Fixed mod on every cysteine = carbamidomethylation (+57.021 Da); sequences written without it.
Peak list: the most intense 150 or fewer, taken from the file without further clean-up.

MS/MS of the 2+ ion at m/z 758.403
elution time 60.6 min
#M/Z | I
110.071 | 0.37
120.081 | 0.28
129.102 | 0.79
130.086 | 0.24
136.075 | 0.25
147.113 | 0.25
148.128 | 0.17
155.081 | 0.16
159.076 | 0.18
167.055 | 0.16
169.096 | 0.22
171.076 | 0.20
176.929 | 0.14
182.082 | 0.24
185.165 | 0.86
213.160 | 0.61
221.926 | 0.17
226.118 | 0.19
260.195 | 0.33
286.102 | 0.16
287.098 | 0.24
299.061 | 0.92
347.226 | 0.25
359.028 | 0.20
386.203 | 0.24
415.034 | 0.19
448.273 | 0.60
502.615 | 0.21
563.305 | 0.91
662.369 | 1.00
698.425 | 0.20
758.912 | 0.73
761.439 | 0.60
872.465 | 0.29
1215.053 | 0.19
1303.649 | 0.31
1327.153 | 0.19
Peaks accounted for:
mz,ion
662.369,y6
563.305,y5
185.165,a2
129.102,y1-H2O
213.160,b2
761.439,y7
448.273,y4
260.195,y2
1303.649,y12
872.465,y8-NH3
347.226,y3
147.113,y1
130.086,y1-NH3
287.098,int N(deam)GN
Sequence: VLN(deam)GNQQVVDTSLK, probability 0.80; alternatively VLNGN(deam)QQVVDTSLK, probability 0.10; alternatively VLNGNQ(deam)QVVDTSLK, probability 0.05
Protein's organism: Homo sapiens | Neutral mass: 1514.791 Da

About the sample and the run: Sample species: Homo sapiens. Conditions of this sample: strain: HUVEC (primary human umbilical vein endothelial cells); material: endothelial cells; treatment: interleukin 1-beta; extract: nuclear protein fraction; method: label-free DDA, Q Exactive. Proteolytic enzyme: trypsin. Peptides were fragmented with HCD.